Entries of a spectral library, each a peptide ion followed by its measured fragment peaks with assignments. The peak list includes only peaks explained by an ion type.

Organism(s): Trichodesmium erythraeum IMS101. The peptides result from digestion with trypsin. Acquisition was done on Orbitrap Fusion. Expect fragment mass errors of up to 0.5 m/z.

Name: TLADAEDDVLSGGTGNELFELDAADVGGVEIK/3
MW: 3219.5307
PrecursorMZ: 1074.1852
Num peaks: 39
147.12 14 y1
187.14 36 a2
215.15 36 b2
260.16 25 y2
286.22 18 b3
371.21 34 y3-H2O
389.21 28 y3
401.20 16 b4
454.22 21 b5-H2O
472.28 17 b5
488.30 19 y4
545.32 32 y5
583.25 17 b6-H2O
585.27 17 y6-NH3
601.26 25 b6
602.34 100 y6
603.29 48 y6 iso1
698.30 23 b7-H2O
701.40 61 y7
702.38 31 y7 iso1
716.29 53 b7
813.32 18 b8-H2O
814.30 21 b17-H2O++ or b8-NH3
816.39 48 y8
817.37 32 y8 iso1
831.33 32 b8
832.32 19 b8 iso1
887.46 54 y9
888.45 33 y9 iso1
912.34 22 b9-H2O
930.39 28 b9
931.35 14 b9 iso1
958.46 51 y10
959.52 33 y10 iso1
1043.37 16 b10
1186.57 48 y12
1315.65 29 y13
1316.64 22 y13 iso1
1462.71 19 y14
Confidence in the match: 99%

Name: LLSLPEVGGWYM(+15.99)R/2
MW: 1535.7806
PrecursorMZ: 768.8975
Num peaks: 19
136.15 31 imm Y
159.08 11 imm W
175.14 11 y1
199.19 73 a2
227.15 98 b2
296.24 100 b3-H2O
314.16 64 b3
399.28 9 a4
409.23 11 b4-H2O
555.75 21 y9++
728.35 11 y5
785.36 47 y6
786.34 19 y6 iso1
884.37 32 y7
885.44 15 y7 iso1
1013.42 22 y8
1110.47 98 y9
1111.50 39 y9 iso1
1310.62 12 y11
Confidence in the match: 99%

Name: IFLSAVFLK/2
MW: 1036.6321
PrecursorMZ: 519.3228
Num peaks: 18
147.10 10 y1
233.18 100 a2
254.13 9 y4++
260.14 14 y2
261.12 38 b2
407.20 45 y3
408.21 6 y3 iso1
506.27 10 y4
507.34 4 y4 iso1
577.43 15 y5
578.36 5 y5 iso1
664.40 37 y6
665.39 18 y6 iso1
777.44 65 y7
778.44 28 b7
779.44 6 b7 iso1
924.51 20 y8
925.51 12 y8 iso1
Confidence in the match: 99%